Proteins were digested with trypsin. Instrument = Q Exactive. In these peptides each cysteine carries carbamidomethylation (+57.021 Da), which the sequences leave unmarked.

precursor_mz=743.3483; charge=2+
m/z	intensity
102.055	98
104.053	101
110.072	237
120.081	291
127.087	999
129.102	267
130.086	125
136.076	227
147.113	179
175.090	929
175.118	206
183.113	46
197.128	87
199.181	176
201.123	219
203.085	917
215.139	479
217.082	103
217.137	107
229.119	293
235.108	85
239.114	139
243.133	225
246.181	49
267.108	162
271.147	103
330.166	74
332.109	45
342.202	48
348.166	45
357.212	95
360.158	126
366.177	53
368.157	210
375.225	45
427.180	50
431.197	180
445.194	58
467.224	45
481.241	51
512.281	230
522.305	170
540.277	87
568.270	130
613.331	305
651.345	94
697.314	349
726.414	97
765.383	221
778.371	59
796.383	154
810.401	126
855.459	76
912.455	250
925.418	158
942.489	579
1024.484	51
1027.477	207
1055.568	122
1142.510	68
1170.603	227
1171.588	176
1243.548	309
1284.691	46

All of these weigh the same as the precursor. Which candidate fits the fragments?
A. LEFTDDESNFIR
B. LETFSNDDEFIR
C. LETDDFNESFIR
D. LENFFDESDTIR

Pick C, LETDDFNESFIR. Matched b and y ions stand at 4 for A, 4 for B, 9 for C and 3 for D.

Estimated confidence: 99%
Peak labels: imm(E) 102.055, imm(F) 120.081, y1 175.118, a2 215.139, b2 243.133, internal TDD 332.109, y4 522.305, y5 651.345, y6 765.383, y7 912.455, y8 1027.477, y9 1142.510, y10 1243.548
Likely co-fragmented peptide: AMIDISEITHEVK (2+), giving y1 147.113, b2 203.085, y2 246.181, y3 375.225, b4 431.197, y4 512.281, y5 613.331, y6 726.414, y7 855.459, y8 942.489, y9 1055.568, y10 1170.603